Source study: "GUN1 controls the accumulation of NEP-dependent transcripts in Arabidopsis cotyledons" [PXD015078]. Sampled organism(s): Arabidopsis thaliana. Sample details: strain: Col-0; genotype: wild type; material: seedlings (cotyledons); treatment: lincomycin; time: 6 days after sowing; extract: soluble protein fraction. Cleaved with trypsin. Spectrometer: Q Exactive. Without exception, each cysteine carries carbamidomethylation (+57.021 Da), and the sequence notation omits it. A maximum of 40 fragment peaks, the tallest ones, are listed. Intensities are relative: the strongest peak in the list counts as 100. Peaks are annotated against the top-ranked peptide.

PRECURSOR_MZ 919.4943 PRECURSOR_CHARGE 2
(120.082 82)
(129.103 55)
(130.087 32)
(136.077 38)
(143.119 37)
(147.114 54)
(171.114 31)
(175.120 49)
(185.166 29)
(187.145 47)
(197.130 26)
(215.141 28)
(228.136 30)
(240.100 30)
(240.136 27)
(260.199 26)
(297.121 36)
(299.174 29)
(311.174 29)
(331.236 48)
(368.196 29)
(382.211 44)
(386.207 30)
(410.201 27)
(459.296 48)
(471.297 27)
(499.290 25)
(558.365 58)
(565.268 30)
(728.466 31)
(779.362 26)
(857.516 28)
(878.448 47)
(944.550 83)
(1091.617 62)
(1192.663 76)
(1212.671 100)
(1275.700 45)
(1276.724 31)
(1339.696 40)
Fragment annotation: 120.08 Imm-F | 129.10 y1-H2O | 130.09 y1-NH3 | 143.12 a2 | 147.11 y1 | 171.11 b2 | 228.14 internal VQ | 240.14 b3-H2O | 260.20 y2 | 299.17 internal VQA | 311.17 b4-H2O | 331.24 y3 | 368.20 b5-H2O | 386.21 b5 | 459.30 y4 | 471.30 a6 | 499.29 b6 | 558.37 y5 | 728.47 y7 | 857.52 y8 | 944.55 y9 | 1091.62 y10 | 1192.66 y11 | 1275.70 y12-CH4SO | 1339.70 y12
First choice: LGSAGLM[Oxidation]TFSEAVVQAIK
Confidence in the match: 99%
Mods: oxidation on M7
Molecular formula: C81H136N20O26S
Monoisotopic mass: 1836.9655 Da
Explained intensity: 64%
Bond coverage: 13 of 17
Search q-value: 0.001
Cleavage: one end was not made by the enzyme